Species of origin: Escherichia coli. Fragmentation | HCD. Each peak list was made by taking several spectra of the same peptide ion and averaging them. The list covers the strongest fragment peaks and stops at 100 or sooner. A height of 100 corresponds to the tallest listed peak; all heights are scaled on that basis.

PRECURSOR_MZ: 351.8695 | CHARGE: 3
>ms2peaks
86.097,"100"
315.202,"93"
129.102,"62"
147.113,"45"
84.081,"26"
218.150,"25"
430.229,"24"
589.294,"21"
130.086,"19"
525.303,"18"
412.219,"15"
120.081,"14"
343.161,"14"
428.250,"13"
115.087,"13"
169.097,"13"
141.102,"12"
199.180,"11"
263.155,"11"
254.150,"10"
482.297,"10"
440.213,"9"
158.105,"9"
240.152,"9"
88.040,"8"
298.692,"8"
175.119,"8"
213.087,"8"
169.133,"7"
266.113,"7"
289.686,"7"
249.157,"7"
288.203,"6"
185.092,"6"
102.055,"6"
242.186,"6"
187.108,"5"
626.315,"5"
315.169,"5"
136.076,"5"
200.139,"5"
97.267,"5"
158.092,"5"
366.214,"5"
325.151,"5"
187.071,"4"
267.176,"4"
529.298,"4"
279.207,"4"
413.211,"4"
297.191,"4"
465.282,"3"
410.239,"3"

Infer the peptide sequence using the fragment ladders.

Precursor: m/z 351.8695; charge: 3+; neutral mass: 1052.587 Da.

Reading from the C-terminal end, the y series starts at water plus a proton (19.018):
y1 147.113: +128.095 = K
y2 218.150: +71.037 = A
y3 315.202: +97.052 = P
y4 430.229: +115.027 = D
y5 529.298: +99.069 = V
Taking the last y ion from MH+ leaves 524.30 = unidentified residues

b series, N-terminal residue first, counted from a proton (1.007):
b2 242.186: +241.179 = a gap that may be K + L/I (this step gives no order)
b 428.250: +186.064 = a gap that may be W, or A + D, or E + G (this step gives no order)
b 525.303: +97.053 = P

These steps get as far as [gap 241.179][gap 186.064]PVDPAK, leaving the gaps open.

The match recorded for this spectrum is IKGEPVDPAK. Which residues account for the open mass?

IK accounts for the 241.179 gap (calc. 241.179).
GE accounts for the 186.064 gap (calc. 186.064).
Total: 1052.587 Da calculated, 1052.587 Da from the precursor.

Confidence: 99%
Peak labels:
- 84.081: Imm-K-NH3
- 86.097: Imm-L/I
- 88.040: Imm-D
- 102.055: Imm-E
- 129.102: y1-H2O
- 130.086: y1-NH3
- 141.102: b3-H2O++
- 147.113: y1
- 158.105: y3++
- 169.097: internal PA
- 185.092: internal DP-CO
- 187.071: internal GE
- 200.139: y2-H2O
- 213.087: internal DP
- 218.150: y2
- 242.186: b2
- 254.150: b5-H2O++
- 263.155: b5++
- 297.191: y3-H2O
- 315.169: internal KGE
- 315.202: y3
- 410.239: b4-H2O
- 412.219: y4-H2O
- 428.250: b4
- 430.229: y4
- 525.303: b5
- 529.298: y5